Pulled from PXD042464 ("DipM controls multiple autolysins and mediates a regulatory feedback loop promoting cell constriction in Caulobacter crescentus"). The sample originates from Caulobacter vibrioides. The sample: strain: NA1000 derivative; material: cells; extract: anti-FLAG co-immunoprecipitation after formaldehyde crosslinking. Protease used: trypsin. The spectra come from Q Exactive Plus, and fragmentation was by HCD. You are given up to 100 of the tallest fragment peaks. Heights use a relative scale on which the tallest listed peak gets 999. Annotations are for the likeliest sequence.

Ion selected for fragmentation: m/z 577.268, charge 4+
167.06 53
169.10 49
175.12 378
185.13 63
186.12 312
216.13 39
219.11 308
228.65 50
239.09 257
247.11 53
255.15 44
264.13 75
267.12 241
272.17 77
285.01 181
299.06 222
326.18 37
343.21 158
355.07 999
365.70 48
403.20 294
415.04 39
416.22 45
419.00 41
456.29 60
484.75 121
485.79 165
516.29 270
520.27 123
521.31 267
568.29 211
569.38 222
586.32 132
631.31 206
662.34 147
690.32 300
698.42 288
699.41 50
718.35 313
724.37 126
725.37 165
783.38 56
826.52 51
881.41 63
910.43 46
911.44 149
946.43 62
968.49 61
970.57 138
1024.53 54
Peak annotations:
y1	175.12
a2	267.12
y3	403.20
y4	516.29
y5	631.31
y6	718.35
y7	881.41
Shortlist: {"YMGKPDENKAGYAYSDINNR": 0.90}
PTMs: none | Calculated monoisotopic mass: 2305.0433 Da | Organism: Caulobacter vibrioides | Observed mass: 2305.043 Da